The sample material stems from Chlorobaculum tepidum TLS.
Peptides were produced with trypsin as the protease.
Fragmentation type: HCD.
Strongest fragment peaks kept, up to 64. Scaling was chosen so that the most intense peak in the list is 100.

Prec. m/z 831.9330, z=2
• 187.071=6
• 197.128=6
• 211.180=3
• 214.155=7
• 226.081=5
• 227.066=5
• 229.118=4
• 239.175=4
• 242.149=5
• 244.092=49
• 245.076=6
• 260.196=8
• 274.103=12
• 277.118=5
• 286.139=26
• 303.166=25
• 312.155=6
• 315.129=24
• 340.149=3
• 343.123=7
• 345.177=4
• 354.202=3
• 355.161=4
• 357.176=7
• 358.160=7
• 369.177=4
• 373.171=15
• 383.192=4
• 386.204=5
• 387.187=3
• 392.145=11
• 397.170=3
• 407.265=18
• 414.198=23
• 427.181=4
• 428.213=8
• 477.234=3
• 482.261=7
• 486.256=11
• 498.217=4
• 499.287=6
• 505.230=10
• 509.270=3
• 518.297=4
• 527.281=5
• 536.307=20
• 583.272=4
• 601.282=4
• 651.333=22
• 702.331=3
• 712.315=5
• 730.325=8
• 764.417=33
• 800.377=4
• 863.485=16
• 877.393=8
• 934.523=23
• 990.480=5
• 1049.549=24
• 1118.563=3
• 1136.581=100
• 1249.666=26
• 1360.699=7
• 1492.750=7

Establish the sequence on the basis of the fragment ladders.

From precursor m/z 831.9330 and charge 2+, the neutral mass comes to 1661.851 Da.

y ladder, starting at 19.018 for water plus a proton, read from the C-terminus:
y2 260.196: +241.178 = a gap that fits K + L/I (order open)
y3 407.265: +147.069 = F
y4 536.307: +129.042 = E
y5 651.333: +115.026 = D
y6 764.417: +113.084 = L/I
y7 863.485: +99.068 = V
y8 934.523: +71.038 = A
y9 1049.549: +115.026 = D
y10 1136.581: +87.032 = S
y11 1249.666: +113.085 = L/I
y13 1492.750: +243.084 = a gap that fits D + Q, or E + N, or G + W (order open)
MH+ minus the last y ion: 170.11 = a gap that fits A + V, or G + L/I (order open)

The b ladder begins at 1.007 (a proton) and is read from the N-terminus:
b 286.139: +285.132 = a gap that fits E + R, or V + W (order open)
b 414.198: +128.059 = Q
b 527.281: +113.083 = L/I
b 800.377: +273.096 = a gap that fits S + W (order open)

b 286.139 plus y 1492.750 differs from the neutral mass plus two protons by 115.02 = D

Combined: [170.11 Da]DQLSDAVLDEF[241.178 Da]. These steps give only the mass of each gap. L stands for leucine or isoleucine, which have the same mass.

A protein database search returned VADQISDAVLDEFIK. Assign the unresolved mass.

VA weighs 170.106, for the gap of 170.11.
IK weighs 241.179, for the gap of 241.178.
Calculated mass 1661.851 Da; observed 1661.851 Da.

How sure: confident, 99%
Peak identities: 187.07 is internal AD; 214.16 is internal QI-CO; 227.07 is internal DE-H2O; 229.12 is internal LD; 242.15 is internal QI; 244.09 is internal DQ; 245.08 is internal DE; 260.20 is y2; 274.10 is internal SDA; 277.12 is internal EF; 286.14 is b3; 315.13 is internal ADQ; 340.15 is internal LDE-H2O; 357.18 is internal DQI; 358.16 is internal LDE; 373.17 is internal SDAV; 386.20 is a4; 387.19 is internal ISDA; 392.15 is internal DEF; 397.17 is b4-NH3; 407.27 is y3; 414.20 is b4; 428.21 is internal ADQI; 499.29 is a5; 505.23 is internal LDEF; 509.27 is b5-H2O; 518.30 is y4-H2O; 527.28 is b5; 536.31 is y4; 651.33 is y5; 712.32 is b7-NH3; 764.42 is y6; 800.38 is b8; 863.49 is y7; 934.52 is y8; 1049.55 is y9; 1118.56 is y10-H2O; 1136.58 is y10; 1249.67 is y11; 1360.70 is y12-NH3; 1492.75 is y13